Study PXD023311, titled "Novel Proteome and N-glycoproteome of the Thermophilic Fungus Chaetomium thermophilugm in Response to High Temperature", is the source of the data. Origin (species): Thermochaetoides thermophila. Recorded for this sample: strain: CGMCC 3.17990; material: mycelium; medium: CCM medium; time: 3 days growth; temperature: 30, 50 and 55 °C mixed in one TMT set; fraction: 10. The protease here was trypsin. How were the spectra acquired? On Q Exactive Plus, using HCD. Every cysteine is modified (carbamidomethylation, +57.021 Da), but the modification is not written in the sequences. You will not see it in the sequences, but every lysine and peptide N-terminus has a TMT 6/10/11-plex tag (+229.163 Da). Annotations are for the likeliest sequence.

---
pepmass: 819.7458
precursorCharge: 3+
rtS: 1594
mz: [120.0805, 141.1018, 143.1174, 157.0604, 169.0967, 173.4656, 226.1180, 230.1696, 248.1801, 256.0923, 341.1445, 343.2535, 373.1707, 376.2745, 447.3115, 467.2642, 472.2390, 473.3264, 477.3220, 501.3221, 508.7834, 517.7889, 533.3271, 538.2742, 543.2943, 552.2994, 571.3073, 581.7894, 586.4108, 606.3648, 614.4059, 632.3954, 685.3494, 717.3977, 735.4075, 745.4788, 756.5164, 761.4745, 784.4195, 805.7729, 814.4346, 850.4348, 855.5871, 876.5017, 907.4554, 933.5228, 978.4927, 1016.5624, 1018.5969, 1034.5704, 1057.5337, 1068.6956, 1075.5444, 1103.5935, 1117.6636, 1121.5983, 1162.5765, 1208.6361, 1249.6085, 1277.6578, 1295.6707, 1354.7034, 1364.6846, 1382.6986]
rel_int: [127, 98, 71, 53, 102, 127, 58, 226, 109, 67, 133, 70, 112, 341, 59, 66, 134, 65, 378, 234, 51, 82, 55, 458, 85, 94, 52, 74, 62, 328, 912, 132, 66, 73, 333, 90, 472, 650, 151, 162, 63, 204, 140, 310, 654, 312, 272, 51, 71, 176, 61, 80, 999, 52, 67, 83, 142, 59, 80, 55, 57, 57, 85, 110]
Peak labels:
F immonium: 120.0805
int(PA-CO): 141.1018
int(PA): 169.0967
int(PAG): 226.1180
tag ion: 230.1696
int(PAGD): 341.1445
b1: 343.2535
y1: 376.2745
a3: 473.3264
y2: 477.3220
b3: 501.3221
y8²⁺: 538.2742
y9²⁺: 581.7894
a4: 586.4108
y3: 606.3648
b4: 614.4059
y4-H2O: 717.3977
y4: 735.4075
b5: 761.4745
y5: 850.4348
b6: 876.5017
y6: 907.4554
b7: 933.5228
y7: 978.4927
b8-H2O: 1016.5624
b8: 1034.5704
y8-H2O: 1057.5337
y8: 1075.5444
b9-H2O: 1103.5935
b9: 1121.5983
y9: 1162.5765
b10: 1208.6361
y10: 1249.6085
b11-H2O: 1277.6578
b11: 1295.6707
a12: 1354.7034
b12-H2O: 1364.6846
b12: 1382.6986
Interpretation: LSAIFN[Deamidated]GTSSSSPAGDEETK
Estimated probability: 0.99
Modifications: deamidation on N6 | Formula: C99[13C]8H171N23[15N]2O40 | Calculated monoisotopic mass: 2456.2324 Da | Mass error: -6.9 ppm | Share of listed intensity explained: 76% | Bond coverage: 18 of 19 | Source protein: O-methyltransferase C-terminal domain-containing protein (CTHT_0014040, G0S1L6) | Measured neutral mass: 2456.216 Da | Order taken from the database: S2-A3